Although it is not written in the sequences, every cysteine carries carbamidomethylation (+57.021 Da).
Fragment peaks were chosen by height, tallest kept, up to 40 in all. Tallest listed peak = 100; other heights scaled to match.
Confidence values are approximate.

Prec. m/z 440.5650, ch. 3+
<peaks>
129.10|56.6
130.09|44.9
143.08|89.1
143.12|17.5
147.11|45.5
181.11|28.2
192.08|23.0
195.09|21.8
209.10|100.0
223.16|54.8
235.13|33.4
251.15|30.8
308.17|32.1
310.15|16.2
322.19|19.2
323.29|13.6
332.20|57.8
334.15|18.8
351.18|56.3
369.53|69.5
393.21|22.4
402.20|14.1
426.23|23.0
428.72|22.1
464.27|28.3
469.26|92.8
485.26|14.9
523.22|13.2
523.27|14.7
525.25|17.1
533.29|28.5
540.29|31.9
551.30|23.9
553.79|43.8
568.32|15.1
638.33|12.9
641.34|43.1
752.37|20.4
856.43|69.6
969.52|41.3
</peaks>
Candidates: {"(carb)-VAHISQTAHGQK": "85%", "other": "15%"}
Mods: carbamylation on the N-terminus | Calculated mass: 1318.6742 Da | Species: Trichoplusia ni
Marked peaks:
<peaks>
129.10|56.6 [y_1-H2O]
130.09|44.9 [y_1-NH3]
143.08|89.1 [b_1]
143.12|17.5 [none]
147.11|45.5 [y_1]
181.11|28.2 [internal AH-CO]
192.08|23.0 [none]
195.09|21.8 [internal HG]
209.10|100.0 [internal AH]
223.16|54.8 [internal HI-CO]
235.13|33.4 [y_4^2]
251.15|30.8 [internal HI]
308.17|32.1 [none]
310.15|16.2 [internal TAH]
322.19|19.2 [internal AHI]
323.29|13.6 [none]
332.20|57.8 [y_3]
334.15|18.8 [none]
351.18|56.3 [b_3]
369.53|69.5 [y_10^3]
393.21|22.4 [y_11^3]
402.20|14.1 [none]
426.23|23.0 [none]
428.72|22.1 [y_8^2]
464.27|28.3 [b_4]
469.26|92.8 [y_4]
485.26|14.9 [y_9^2]
523.22|13.2 [none]
523.27|14.7 [b_10^2]
525.25|17.1 [none]
533.29|28.5 [b_5-H2O]
540.29|31.9 [y_5]
551.30|23.9 [b_5]
553.79|43.8 [y_10^2]
568.32|15.1 [none]
638.33|12.9 [none]
641.34|43.1 [y_6]
752.37|20.4 [y_7-NH3]
856.43|69.6 [y_8]
969.52|41.3 [y_9]
</peaks>

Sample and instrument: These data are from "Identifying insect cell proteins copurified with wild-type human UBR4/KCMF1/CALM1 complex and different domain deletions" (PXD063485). Organism(s): Trichoplusia ni. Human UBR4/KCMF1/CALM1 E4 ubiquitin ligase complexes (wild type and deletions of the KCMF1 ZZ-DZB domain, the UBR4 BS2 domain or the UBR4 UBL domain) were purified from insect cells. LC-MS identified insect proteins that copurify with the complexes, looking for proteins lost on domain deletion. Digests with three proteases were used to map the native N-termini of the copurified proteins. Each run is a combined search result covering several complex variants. enzyme=trypsin. Acquisition details: instrument Orbitrap Exploris 480, fragmentation HCD.